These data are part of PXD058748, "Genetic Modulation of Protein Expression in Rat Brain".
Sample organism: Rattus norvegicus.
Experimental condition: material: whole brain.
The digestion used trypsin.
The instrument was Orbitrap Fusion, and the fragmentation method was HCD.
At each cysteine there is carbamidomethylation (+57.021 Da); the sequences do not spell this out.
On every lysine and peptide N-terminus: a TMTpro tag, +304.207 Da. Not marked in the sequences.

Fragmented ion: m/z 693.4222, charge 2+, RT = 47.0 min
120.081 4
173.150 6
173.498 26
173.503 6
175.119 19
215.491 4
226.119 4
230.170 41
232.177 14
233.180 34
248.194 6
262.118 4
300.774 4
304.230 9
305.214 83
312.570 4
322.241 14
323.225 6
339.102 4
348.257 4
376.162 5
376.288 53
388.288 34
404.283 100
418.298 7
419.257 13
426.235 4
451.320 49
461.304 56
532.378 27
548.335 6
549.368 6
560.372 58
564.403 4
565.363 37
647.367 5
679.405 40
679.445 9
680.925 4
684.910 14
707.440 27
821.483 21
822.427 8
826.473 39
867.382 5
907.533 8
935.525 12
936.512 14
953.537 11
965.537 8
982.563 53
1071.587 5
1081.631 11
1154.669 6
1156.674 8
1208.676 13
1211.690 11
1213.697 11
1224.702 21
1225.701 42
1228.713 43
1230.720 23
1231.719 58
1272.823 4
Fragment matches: {"451.32": "y1 +K", "565.36": "y2 +N", "679.41": "y3 +N", "826.47": "y4 +F", "982.56": "y6 +GV", "404.28": "b1 +V", "461.30": "b2 +G", "560.37": "b3 +V", "707.44": "b4 +F", "821.48": "b5 +N", "935.53": "b6 +N", "548.34": "y2-NH3", "965.54": "y6-NH3", "376.29": "a1", "532.38": "a3", "679.45": "a4", "907.53": "a6", "684.91": "precursor-NH3²⁺", "262.12": "internal FN", "376.16": "internal FNN", "120.08": "imm. F", "305.21": "whole tag"}
Peptide matches: {"VGVFNNK": "95%"}
Molecular formula: C51[13C]14H106N12[15N]4O16
Theoretical neutral mass: 1384.8324 Da
Precursor error: -1.8 ppm
Intensity explained: 55%
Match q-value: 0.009